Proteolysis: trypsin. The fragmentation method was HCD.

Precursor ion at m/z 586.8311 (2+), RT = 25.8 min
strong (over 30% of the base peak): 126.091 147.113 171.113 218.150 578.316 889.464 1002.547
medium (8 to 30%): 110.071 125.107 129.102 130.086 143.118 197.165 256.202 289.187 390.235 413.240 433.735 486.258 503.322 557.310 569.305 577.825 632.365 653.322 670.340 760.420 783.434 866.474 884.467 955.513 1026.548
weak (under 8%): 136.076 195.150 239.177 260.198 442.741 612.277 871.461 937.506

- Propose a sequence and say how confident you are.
  (ac)-KIEQELTAAK 0.99

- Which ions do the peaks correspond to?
  129.102 → y1-H2O
130.086 → y1-NH3
143.118 → a1
147.113 → y1
171.113 → b1
218.150 → y2
256.202 → a2
289.187 → y3
390.235 → y4
413.240 → b3
433.735 → b7-H2O(2+)
442.741 → b7(2+)
503.322 → y5
577.825 → parent-H2O(2+)
578.316 → parent-NH3(2+)
632.365 → y6
670.340 → b5
760.420 → y7
871.461 → y8-H2O
884.467 → b7
889.464 → y8
937.506 → b8-H2O
955.513 → b8
1002.547 → y9
1026.548 → b9

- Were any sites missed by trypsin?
  1, C-terminal to K1.

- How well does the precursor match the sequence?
  Referenced to the computed m/z of 586.8297, the error is +2.4 ppm.